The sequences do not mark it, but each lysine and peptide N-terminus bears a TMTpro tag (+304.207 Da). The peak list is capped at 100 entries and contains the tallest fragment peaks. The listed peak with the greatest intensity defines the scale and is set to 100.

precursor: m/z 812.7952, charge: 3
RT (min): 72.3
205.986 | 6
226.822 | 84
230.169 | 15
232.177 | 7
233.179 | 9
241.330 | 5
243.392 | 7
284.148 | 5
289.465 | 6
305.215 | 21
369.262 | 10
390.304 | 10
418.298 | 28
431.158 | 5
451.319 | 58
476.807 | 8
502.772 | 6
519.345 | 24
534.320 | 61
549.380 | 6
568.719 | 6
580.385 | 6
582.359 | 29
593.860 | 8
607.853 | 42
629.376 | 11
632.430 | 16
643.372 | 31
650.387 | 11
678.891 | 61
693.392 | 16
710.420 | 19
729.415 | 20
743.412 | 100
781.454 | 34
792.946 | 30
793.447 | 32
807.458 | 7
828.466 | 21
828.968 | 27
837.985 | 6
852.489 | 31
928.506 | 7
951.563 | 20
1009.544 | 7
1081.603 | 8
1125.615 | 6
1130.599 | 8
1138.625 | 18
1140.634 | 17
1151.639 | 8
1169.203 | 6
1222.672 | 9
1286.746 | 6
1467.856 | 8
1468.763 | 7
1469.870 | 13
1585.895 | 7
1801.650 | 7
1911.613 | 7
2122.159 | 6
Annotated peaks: 305.22 cleaved tag | 369.26 b(1)++ | 451.32 y(1) | 476.81 b(3)++ | 534.32 b(4)++ | 582.36 y(2) | 607.85 b(5)++ | 643.37 b(6)++ | 678.89 b(7)++ | 693.39 y(3)-NH3 | 710.42 y(3) | 743.41 b(8)++ | 781.45 y(4) | 792.95 b(9)++ | 793.45 b(9)++ isotope | 828.47 b(10)++ | 828.97 b(10)++ isotope | 852.49 y(5) | 951.56 y(6) | 1151.64 y(8) | 1222.67 y(9)
Peptide call: KTNDFAAEVAAQMK, probability 99%
Calculated mass: 2435.3664 Da; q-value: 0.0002; Species: Bdellovibrio bacteriovorus; Precursor neutral mass: 2435.364 Da

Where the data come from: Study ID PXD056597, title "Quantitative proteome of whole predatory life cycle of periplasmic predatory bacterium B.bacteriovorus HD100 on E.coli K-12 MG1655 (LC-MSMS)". Sampled organism(s): Bdellovibrio bacteriovorus HD100. Experimental condition: strain: HD100 and K-12 MG1655; material: cell pellet; genotype: wild type; medium: Ca/HEPES buffer. The peptides come from proteins digested with trypsin. Run on Orbitrap Fusion Lumos.